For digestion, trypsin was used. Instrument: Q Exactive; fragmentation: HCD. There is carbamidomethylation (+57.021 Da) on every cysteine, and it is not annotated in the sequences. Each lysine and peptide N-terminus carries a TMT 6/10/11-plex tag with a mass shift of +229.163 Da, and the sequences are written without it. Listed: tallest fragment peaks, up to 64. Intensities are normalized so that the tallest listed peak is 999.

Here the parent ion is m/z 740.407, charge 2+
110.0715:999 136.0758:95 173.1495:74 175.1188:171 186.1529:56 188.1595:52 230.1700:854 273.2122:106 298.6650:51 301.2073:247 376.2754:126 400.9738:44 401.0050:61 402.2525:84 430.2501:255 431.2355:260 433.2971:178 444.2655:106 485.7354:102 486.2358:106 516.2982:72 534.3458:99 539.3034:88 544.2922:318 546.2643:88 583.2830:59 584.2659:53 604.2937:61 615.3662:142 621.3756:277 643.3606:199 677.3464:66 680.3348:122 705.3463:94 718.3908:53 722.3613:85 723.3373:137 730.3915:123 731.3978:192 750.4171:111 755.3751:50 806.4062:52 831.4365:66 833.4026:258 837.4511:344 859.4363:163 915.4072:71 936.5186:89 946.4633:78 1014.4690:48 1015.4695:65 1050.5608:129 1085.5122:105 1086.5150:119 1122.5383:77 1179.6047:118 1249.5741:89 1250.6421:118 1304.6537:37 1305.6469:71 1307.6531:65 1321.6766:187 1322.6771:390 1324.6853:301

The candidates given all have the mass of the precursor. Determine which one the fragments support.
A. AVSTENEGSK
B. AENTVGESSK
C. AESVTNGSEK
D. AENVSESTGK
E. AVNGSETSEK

D; AENVSESTGK. The b and y ions that match come to 4 for A, 7 for B, 6 for C, 16 for D and 3 for E.

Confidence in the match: secure
Labelled peaks: 376.2754: y1; 433.2971: y2; 534.3458: y3; 621.3756: y4; 750.4171: y5; 837.4511: y6; 936.5186: y7; 1050.5608: y8; 1179.6047: y9; 301.2073: b1; 430.2501: b2; 544.2922: b3; 643.3606: b4; 730.3915: b5; 859.4363: b6; 946.4633: b7; 273.2122: a1; 402.2525: a2; 516.2982: a3; 615.3662: a4; 831.4365: a6; 731.3978: parent-H2O^2; 230.1700: intact tag
Another precursor seems to contribute: VDCTQHYAVCSEHQVR, charge 3, m/z 740.02; its peaks: 175.1188: y1; 444.2655: b2; 539.3034: y4; 604.2937: b3; 705.3463: b4; 755.3751: y6; 833.4026: b5; 915.4072: y7; 1085.5122: y9